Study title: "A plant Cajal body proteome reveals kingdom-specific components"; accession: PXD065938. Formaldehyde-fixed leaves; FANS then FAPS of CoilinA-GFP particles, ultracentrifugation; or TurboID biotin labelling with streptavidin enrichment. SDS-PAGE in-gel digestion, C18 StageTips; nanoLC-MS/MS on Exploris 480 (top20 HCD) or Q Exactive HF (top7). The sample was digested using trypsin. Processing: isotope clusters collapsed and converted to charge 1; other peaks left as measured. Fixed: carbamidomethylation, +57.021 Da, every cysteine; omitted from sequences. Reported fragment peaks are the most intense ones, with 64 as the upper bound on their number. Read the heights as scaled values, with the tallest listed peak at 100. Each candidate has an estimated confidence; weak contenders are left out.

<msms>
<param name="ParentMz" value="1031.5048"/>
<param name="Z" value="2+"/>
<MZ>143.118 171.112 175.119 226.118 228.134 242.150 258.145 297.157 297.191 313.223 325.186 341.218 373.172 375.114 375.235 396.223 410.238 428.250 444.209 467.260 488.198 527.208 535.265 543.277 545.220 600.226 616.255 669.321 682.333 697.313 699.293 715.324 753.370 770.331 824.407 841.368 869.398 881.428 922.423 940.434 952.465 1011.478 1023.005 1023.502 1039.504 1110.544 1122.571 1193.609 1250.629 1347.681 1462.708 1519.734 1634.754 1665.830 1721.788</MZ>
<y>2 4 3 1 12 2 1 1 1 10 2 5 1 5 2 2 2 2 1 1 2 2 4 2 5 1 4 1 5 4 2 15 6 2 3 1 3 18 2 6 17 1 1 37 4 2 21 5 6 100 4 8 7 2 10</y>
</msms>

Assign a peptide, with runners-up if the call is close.
VAGLSDGDPGAVAAGAAFCSLR
Probability correct: 99%
Other possibilities: none in contention

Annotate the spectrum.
[(143.12, "a2"), (171.11, "b2"), (175.12, "y1"), (226.12, "internal-PGA"), (228.13, "b3"), (242.15, "internal-AGL"), (258.15, "internal-GLS"), (313.22, "a4"), (325.19, "internal-PGAV"), (341.22, "b4"), (373.17, "internal-GLSD"), (375.11, "internal-SDGD"), (375.24, "y3"), (396.22, "internal-PGAVA"), (410.24, "b5-H2O"), (428.25, "b5"), (467.26, "internal-PGAVAA"), (535.27, "y4"), (543.28, "b6"), (682.33, "y5"), (697.31, "b8-H2O"), (715.32, "b8"), (753.37, "y6"), (824.41, "y7"), (869.40, "b10"), (881.43, "y8"), (922.42, "b11-H2O"), (940.43, "b11"), (952.47, "y9"), (1023.50, "y10"), (1039.50, "b12"), (1110.54, "b13"), (1122.57, "y11"), (1193.61, "y12"), (1250.63, "y13"), (1347.68, "y14"), (1462.71, "y15"), (1519.73, "y16"), (1634.75, "y17"), (1721.79, "y18")]

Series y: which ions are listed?
y1, y3, y4, y5, y6, y7, y8, y9, y10, y11, y12, y13, y14, y15, y16, y17 and y18.